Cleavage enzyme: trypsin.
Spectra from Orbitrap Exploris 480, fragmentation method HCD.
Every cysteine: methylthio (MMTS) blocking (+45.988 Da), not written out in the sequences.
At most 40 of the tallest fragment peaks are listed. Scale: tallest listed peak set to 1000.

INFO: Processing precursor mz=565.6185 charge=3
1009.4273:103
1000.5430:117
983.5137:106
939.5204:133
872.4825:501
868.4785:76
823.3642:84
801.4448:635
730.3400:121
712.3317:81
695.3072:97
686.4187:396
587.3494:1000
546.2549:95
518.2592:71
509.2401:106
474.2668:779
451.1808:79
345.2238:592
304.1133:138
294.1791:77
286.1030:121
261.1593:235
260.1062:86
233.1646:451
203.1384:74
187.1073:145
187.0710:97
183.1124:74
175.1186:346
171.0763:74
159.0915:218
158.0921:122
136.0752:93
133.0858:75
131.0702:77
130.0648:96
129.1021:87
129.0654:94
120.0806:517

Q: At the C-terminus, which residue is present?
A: Arginine, R.

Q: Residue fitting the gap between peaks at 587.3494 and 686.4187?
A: The separation is 99.0693, consistent with valine (V) at residue mass 99.0684.

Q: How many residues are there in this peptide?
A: It contains 15 residues.

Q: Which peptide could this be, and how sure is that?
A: LFSTDMQADVIEGLR (99%)

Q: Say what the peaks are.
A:
y1 175.12
y3 345.22
y4 474.27
y5 587.35
y5^2 294.18
y6 686.42
y7 801.44
y8 872.48
y9 1000.54
b2 261.16
b6 695.31
b7 823.36
b9 1009.43
y1-NH3 158.09
y9-NH3 983.51
b5-H2O 546.25
a2 233.16
int. AD 187.07
int. MQ 260.11
int. STD-H2O 286.10
int. STD 304.11
int. FSTD 451.18
imm. F 120.08

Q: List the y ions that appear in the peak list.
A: y1, y3, y4, y5, y6, y7, y8 and y9.

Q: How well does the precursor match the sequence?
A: Error -0.5 ppm vs. calculated m/z 565.6188.

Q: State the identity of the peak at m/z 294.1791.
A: Assignment for m/z 294.1791: y5^2, i.e. the last 5 residues (IEGLR), charge 2+.

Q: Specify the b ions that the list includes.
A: b2, b6, b7 and b9.